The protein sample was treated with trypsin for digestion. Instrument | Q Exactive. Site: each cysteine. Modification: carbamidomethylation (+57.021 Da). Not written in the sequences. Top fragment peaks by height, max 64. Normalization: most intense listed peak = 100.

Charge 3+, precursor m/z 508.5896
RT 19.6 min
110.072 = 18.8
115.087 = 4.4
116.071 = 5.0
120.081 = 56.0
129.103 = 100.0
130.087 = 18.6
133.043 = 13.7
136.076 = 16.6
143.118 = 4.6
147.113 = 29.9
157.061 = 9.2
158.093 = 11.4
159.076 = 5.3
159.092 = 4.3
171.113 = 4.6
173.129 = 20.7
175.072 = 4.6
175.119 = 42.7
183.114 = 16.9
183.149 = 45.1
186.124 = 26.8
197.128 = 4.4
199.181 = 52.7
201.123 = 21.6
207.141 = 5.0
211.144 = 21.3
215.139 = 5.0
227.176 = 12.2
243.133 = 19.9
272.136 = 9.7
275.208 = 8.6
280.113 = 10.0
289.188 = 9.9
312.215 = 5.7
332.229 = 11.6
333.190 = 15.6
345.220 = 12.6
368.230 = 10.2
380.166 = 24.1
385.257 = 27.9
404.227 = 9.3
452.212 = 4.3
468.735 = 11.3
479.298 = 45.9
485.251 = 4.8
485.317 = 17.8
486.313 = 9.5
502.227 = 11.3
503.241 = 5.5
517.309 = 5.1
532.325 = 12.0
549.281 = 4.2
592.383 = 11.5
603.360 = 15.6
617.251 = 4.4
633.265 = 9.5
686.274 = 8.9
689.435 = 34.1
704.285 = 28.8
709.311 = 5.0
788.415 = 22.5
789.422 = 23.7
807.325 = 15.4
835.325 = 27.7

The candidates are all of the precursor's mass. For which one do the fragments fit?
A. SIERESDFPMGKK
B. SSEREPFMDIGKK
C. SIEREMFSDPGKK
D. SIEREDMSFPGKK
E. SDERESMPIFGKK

E, peptide SDERESMPIFGKK.

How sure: 99%
Peak annotations: 120.081 -> F immonium, 129.103 -> y1-H2O, 130.087 -> y1-NH3, 147.113 -> y1, 175.072 -> a2, 275.208 -> y2, 332.229 -> y3, 333.190 -> int(FGK), 345.220 -> y6++, 479.298 -> y4, 502.227 -> int(ERES), 592.383 -> y5, 617.251 -> b5, 686.274 -> b6-H2O, 689.435 -> y6, 704.285 -> b6, 807.325 -> a7, 835.325 -> b7